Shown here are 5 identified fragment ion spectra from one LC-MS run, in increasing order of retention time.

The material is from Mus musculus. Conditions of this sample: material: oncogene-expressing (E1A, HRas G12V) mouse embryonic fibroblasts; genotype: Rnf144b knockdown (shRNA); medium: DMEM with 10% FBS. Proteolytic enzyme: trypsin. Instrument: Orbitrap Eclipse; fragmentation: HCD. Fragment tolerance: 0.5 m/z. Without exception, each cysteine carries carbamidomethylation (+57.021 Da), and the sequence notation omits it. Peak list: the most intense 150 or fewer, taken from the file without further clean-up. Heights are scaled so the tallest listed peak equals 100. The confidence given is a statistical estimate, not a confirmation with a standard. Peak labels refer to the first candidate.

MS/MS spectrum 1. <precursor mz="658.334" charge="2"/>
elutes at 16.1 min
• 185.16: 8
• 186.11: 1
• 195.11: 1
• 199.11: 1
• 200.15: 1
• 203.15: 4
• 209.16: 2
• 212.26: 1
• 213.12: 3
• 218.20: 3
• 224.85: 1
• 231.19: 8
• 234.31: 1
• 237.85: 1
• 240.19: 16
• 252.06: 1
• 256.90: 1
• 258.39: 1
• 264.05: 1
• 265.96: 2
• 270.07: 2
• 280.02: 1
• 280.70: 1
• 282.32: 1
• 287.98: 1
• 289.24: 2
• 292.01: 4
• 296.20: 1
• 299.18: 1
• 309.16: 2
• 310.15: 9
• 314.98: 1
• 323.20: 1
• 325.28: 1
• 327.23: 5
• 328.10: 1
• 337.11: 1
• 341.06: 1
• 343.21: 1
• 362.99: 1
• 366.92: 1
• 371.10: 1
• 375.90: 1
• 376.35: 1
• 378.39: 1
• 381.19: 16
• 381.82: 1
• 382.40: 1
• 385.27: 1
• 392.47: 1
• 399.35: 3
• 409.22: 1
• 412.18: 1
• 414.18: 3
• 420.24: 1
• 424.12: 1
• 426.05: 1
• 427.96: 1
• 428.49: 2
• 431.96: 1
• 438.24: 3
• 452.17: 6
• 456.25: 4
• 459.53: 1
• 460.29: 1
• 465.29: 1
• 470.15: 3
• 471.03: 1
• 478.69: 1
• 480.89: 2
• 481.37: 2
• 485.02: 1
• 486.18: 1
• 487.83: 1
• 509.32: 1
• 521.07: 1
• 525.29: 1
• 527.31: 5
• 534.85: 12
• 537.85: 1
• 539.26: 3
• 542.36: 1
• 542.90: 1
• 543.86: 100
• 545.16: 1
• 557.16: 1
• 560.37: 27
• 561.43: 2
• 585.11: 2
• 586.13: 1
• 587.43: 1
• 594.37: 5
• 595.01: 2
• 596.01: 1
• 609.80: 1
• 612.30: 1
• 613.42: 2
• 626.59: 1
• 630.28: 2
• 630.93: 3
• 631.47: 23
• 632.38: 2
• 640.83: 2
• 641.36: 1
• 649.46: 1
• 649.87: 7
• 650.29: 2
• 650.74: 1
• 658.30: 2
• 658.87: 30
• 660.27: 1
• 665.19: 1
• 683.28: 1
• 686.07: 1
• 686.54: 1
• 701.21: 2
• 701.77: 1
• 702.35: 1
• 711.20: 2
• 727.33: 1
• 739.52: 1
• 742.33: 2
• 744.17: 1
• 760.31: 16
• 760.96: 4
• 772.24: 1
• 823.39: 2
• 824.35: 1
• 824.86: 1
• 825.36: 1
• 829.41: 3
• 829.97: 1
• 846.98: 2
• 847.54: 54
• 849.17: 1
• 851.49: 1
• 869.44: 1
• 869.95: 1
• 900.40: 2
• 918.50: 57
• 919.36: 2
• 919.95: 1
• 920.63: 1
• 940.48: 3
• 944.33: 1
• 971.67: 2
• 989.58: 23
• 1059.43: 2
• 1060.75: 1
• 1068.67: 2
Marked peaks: {"989.58": "y9", "543.86": "y10^2+", "327.23": "b3", "414.18": "b4", "900.40": "b9", "399.35": "y3-NH3", "527.31": "y4-NH3", "534.85": "y10-H2O^2+", "213.12": "b2-NH3", "309.16": "b3-H2O", "310.15": "b3-NH3"}
Leading candidate: DNPSGTEAQLKR, probability 0.90
Protein's organism: Mus musculus

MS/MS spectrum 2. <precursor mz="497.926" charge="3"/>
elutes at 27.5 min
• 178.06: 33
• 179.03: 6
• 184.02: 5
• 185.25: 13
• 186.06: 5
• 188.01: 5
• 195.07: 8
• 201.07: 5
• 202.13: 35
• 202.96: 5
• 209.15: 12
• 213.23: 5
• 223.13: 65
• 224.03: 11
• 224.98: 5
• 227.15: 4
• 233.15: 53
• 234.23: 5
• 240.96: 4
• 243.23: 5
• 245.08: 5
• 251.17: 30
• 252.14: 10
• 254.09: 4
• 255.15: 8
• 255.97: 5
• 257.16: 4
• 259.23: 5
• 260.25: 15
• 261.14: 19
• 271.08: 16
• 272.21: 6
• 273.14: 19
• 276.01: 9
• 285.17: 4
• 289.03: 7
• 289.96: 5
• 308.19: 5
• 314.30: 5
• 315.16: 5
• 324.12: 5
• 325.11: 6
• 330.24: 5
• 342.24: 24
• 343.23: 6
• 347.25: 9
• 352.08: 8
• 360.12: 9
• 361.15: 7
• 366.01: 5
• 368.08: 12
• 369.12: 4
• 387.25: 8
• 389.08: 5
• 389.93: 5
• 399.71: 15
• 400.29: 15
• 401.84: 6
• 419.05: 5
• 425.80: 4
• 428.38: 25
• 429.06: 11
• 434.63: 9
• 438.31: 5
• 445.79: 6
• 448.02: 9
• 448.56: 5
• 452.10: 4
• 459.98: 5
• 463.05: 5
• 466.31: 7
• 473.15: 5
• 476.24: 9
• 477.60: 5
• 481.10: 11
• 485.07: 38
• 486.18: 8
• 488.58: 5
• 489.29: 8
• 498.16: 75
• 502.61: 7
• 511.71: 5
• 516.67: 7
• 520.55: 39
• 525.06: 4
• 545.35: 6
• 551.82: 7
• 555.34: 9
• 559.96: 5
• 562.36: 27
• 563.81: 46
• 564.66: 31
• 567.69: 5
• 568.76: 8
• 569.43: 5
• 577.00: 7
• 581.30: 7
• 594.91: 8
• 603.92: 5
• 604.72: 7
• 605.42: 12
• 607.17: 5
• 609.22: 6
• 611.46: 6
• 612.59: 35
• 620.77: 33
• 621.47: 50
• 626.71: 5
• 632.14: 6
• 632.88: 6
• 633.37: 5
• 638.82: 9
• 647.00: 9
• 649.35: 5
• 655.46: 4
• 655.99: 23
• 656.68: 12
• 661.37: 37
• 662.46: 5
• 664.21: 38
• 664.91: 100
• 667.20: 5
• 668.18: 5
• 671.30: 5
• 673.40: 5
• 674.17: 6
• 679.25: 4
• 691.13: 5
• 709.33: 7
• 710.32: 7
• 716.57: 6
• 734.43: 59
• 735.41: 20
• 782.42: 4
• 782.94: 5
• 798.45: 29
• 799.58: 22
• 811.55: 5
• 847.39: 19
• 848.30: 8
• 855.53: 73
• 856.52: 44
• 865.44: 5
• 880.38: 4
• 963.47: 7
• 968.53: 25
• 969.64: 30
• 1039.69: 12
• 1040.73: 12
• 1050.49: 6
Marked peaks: {"260.25": "y2", "562.36": "y5", "661.37": "y6", "798.45": "y7", "399.71": "y7^2+", "855.53": "y8", "428.38": "y8^2+", "968.53": "y9", "485.07": "y9^2+", "1039.69": "y10", "520.55": "y10^2+", "563.81": "y11^2+", "620.77": "y12^2+", "251.17": "b2", "452.10": "b4", "233.15": "b2-H2O", "223.13": "a2", "662.46": "y6 13C", "856.52": "y8 13C"}
Leading candidate: YSNSALGHVNSTIK selected as M+1, probability 0.90

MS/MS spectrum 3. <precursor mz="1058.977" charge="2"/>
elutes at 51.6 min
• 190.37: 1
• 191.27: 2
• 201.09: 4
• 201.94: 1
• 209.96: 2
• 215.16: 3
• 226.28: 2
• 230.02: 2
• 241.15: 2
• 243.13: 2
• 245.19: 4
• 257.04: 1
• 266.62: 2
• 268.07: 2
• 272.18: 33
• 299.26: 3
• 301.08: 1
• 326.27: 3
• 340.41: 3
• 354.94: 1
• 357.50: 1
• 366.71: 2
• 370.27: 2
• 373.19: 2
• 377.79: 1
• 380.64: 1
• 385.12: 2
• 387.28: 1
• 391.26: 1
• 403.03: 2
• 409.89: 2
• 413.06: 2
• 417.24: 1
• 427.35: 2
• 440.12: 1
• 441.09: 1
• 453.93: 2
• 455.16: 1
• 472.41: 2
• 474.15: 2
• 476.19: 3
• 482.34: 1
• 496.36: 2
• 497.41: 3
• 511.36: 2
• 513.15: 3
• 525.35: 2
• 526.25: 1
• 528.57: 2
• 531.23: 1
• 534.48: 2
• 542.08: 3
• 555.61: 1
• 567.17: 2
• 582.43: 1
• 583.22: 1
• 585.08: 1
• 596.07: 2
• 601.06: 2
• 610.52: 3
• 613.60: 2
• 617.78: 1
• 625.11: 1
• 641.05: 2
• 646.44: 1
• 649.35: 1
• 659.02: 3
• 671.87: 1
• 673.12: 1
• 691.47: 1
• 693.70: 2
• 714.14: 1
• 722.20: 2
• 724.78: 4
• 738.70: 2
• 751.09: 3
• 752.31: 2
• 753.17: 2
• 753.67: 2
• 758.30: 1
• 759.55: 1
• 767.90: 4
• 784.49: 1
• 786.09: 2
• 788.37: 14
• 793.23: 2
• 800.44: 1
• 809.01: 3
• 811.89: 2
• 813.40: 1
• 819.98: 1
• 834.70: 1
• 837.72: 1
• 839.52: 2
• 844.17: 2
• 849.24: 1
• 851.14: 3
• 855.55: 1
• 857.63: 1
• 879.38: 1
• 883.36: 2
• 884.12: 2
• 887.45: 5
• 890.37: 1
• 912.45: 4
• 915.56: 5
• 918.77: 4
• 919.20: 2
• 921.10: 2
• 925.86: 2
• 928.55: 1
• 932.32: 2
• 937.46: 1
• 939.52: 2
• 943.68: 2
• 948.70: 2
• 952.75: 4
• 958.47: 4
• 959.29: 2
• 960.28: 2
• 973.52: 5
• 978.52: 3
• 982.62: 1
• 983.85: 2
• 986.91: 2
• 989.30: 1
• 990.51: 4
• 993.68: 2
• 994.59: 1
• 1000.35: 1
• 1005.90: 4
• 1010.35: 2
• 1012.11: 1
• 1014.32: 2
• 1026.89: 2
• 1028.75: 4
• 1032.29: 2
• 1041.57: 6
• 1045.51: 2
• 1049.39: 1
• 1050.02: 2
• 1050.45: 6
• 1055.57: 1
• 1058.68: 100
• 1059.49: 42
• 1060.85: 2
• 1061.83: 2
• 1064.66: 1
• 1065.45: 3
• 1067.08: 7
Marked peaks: {"272.18": "y2", "387.28": "y3", "531.23": "y5", "788.37": "y7", "887.45": "y8", "958.47": "y9", "915.56": "b9", "959.29": "y9 13C"}
Leading candidate: LAISTDGEQDEAVPCSGDPR, probability 0.90
Protein's organism: Mus musculus

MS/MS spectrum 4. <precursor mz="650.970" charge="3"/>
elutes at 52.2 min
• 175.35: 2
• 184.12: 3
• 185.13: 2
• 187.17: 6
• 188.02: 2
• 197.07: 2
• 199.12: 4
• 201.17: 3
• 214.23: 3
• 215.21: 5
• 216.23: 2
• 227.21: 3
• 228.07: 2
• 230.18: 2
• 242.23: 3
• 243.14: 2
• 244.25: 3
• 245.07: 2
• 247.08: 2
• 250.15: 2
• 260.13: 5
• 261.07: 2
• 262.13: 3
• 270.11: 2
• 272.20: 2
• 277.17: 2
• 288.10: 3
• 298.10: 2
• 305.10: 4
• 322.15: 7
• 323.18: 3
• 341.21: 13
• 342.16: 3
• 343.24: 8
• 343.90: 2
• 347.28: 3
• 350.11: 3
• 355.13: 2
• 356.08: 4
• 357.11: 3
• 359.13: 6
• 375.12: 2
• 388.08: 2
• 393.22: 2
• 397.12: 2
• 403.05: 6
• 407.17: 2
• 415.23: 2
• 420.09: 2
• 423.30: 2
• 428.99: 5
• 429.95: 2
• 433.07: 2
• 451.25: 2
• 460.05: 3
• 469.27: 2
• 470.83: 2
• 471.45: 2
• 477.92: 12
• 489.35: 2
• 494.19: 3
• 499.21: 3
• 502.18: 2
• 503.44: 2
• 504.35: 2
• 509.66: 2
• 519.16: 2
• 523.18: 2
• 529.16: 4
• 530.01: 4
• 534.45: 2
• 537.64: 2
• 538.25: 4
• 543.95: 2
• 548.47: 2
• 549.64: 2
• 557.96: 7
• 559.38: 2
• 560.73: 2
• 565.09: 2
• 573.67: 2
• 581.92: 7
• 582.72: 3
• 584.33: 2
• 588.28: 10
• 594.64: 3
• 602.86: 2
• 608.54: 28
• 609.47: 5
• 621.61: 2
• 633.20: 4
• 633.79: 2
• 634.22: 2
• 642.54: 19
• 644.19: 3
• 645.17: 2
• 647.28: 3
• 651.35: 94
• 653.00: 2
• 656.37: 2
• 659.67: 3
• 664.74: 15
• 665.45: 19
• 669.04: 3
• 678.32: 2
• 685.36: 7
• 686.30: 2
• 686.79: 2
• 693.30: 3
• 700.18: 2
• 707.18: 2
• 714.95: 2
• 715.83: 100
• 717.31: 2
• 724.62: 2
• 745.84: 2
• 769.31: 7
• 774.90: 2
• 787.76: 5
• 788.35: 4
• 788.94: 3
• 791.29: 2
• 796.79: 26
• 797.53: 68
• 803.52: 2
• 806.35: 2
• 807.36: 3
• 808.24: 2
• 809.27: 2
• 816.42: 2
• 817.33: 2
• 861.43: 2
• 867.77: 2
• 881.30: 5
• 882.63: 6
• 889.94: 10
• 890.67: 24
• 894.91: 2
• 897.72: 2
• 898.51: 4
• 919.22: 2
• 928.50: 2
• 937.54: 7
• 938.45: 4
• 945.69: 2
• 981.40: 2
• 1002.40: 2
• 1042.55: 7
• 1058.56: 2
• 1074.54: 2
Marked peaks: {"272.20": "y2", "529.16": "y4", "685.36": "y5", "477.92": "y8^2+", "608.54": "y10^2+", "664.74": "y11^2+", "715.83": "y12^2+", "796.79": "y13^2+", "889.94": "y14^2+", "359.13": "b3", "341.21": "b3-H2O", "686.30": "y5 13C"}
Leading candidate: ATWYTLTCPGDRPCPR, probability 0.99
Protein's organism: Mus musculus

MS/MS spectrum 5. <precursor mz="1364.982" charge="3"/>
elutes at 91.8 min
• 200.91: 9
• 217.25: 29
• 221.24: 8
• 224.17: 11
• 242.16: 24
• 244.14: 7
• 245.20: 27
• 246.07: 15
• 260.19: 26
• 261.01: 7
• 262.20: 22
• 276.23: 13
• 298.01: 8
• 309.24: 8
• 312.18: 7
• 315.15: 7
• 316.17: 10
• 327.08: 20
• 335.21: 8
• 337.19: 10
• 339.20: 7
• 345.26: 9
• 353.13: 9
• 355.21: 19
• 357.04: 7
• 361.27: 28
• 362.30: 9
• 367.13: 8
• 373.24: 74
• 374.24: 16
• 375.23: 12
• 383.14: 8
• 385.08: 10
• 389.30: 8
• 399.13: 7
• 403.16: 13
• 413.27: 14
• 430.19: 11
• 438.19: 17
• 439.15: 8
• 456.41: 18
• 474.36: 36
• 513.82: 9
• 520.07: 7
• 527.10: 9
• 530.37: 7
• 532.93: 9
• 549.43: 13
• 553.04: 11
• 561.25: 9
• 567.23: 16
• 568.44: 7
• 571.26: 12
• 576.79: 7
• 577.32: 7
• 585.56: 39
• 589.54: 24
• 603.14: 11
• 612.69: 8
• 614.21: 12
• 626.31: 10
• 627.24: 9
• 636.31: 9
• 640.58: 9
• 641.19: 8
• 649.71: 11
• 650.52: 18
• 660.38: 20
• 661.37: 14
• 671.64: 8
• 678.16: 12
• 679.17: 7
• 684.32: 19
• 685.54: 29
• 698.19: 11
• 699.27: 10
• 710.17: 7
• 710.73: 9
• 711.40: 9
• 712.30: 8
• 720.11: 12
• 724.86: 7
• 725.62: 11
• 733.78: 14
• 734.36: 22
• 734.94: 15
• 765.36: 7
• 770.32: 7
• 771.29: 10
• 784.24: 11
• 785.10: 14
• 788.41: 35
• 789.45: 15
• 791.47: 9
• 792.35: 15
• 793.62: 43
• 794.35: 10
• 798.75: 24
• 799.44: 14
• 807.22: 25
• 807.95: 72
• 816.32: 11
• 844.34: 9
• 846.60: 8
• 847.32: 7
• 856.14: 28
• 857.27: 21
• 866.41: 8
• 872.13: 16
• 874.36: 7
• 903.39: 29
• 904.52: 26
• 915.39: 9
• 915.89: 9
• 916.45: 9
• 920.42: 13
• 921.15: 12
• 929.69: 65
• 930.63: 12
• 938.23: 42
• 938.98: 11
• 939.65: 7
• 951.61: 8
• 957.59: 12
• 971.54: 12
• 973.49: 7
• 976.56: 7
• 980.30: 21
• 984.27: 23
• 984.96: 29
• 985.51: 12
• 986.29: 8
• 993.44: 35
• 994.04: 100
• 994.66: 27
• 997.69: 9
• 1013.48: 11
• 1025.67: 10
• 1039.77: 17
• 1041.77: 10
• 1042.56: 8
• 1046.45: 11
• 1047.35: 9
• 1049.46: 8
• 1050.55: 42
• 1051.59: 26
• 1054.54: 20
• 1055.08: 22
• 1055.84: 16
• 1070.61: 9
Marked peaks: {"260.19": "y2", "361.27": "y3", "474.36": "y4", "660.38": "y6", "788.41": "y7", "903.39": "y8", "1050.55": "y9", "1054.54": "y19^2+", "403.16": "b4", "1013.48": "b9", "585.56": "b10^2+", "929.69": "b16^2+", "993.44": "b17^2+", "1070.61": "b19^2+", "242.16": "y2-H2O", "362.30": "y3 13C", "789.45": "y7 13C", "1051.59": "y9 13C"}
Leading candidate: EDGTWGTEHREPAFPFQPGSITEVCITFDQADLTIK, probability 0.99
Protein's organism: Mus musculus